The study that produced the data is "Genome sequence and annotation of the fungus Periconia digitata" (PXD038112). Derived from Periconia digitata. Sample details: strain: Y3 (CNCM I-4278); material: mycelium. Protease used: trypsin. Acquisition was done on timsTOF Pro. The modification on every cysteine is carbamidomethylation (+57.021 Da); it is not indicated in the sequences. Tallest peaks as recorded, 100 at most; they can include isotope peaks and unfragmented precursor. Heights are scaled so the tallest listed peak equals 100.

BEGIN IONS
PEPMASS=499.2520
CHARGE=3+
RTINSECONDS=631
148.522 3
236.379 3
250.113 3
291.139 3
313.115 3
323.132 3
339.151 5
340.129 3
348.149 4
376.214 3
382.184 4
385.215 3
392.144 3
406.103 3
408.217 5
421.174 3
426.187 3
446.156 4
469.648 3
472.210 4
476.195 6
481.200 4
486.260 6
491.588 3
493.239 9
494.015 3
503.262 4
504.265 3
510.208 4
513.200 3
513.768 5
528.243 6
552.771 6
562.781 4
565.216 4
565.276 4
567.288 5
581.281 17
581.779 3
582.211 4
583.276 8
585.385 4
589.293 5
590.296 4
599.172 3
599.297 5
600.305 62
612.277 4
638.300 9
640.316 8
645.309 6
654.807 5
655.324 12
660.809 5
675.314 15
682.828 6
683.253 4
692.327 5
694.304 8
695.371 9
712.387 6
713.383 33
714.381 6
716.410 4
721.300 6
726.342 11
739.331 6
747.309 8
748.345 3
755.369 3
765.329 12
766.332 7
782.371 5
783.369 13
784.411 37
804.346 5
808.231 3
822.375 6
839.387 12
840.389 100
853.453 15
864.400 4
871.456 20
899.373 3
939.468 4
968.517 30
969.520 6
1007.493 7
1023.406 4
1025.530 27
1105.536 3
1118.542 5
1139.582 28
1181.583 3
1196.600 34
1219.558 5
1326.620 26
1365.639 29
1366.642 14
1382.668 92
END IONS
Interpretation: LGEGNGPSAINTTHK (prob. 99%)
PTMs: none
Monoisotopic mass: 1494.7427 Da
Precursor mass error: -5.7 ppm
Cleavages seen: 11 of 14
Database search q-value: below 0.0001
Protein's organism: Periconia digitata
Stretches of unproven order: G2-E3, S8-A9, T13-H14
Labelled peaks:
| m/z | ion |
|---|---|
| 385.215 | y3 |
| 486.260 | y4 |
| 600.305 | y5 |
| 713.383 | y6 |
| 871.456 | y8 |
| 968.517 | y9 |
| 1025.530 | y10 |
| 1139.582 | y11 |
| 1196.600 | y12 |
| 1382.668 | y14 |
| 528.243 | b6 |
| 783.369 | b9 |
| 675.314 | b14^2 |
| 583.276 | y5-NH3 |
| 695.371 | y6-H2O |
| 853.453 | y8-H2O |
| 654.807 | y13-NH3^2 |
| 1365.639 | y14-NH3 |
| 682.828 | y14-H2O^2 |
| 694.304 | b8-H2O |
| 755.369 | a9 |
| 714.381 | y6 M+1 |
| 969.520 | y9 M+1 |
| 1366.642 | y14-NH3 M+1 |